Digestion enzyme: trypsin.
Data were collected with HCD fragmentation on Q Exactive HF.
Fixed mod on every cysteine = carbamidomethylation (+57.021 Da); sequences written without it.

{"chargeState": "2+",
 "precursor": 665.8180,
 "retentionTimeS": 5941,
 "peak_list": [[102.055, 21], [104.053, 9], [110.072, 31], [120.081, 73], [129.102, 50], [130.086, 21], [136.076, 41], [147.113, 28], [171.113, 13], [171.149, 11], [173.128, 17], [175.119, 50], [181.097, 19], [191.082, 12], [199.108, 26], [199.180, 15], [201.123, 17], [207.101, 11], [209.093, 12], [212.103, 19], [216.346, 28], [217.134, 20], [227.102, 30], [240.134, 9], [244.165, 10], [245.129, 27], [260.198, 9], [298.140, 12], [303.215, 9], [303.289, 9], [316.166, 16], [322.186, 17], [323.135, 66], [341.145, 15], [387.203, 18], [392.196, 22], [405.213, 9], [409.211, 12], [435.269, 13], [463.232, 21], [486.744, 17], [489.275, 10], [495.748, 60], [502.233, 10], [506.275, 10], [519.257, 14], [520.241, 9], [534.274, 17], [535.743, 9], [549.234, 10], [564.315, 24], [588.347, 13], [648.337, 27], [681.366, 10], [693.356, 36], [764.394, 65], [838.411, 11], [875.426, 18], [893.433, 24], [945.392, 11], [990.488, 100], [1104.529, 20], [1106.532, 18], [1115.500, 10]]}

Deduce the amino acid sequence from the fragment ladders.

A neutral mass of 1329.621 Da follows from the precursor at m/z 665.8180 with charge 2+.

y-ion series, C-terminus onward, starting at 19.018 (water plus a proton):
y1 175.119: +156.101 = R
y2 322.186: +147.067 = F
y3 435.269: +113.083 = L/I
y4 564.315: +129.046 = E
y5 693.356: +129.041 = E
y6 764.394: +71.038 = A
y7 893.433: +129.039 = E
y8 990.488: +97.055 = P
y9 1104.529: +114.041 = N
From the last y ion to the intact peptide (MH+): 226.10 = a mass that would fit E + P

Reading from the N-terminal end, the b series starts at a proton (1.007):
b2 227.102: +226.095 = a mass that would fit E + P
b3 341.145: +114.043 = N

Together the steps give [226.095]NPEAEELFR, with each open stretch written as its mass. Read L as L or I.

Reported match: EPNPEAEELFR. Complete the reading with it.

226.095 = EP (calculated 226.095)
Peptide mass: 1329.620 Da (calculated).

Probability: 99%
Peak assignments: y8+ at 990.488 | F immonium at 120.081 | b3-H2O+ at 323.135 | y6+ at 764.394 | y8++ at 495.748 | y1+ at 175.119 | y5+ at 693.356 | b2+ at 227.102 | a2+ at 199.108 | y7+ at 893.433 | y4+ at 564.315 | a1+ at 102.055 | y9+ at 1104.529 | PN internal at 212.103 | y7-H2O+ at 875.426 | y8-H2O++ at 486.744 | y2+ at 322.186 | b3+ at 341.145 | y3+ at 435.269 | b2-H2O+ at 209.093 | PEA internal at 298.140 | b5-H2O+ at 549.234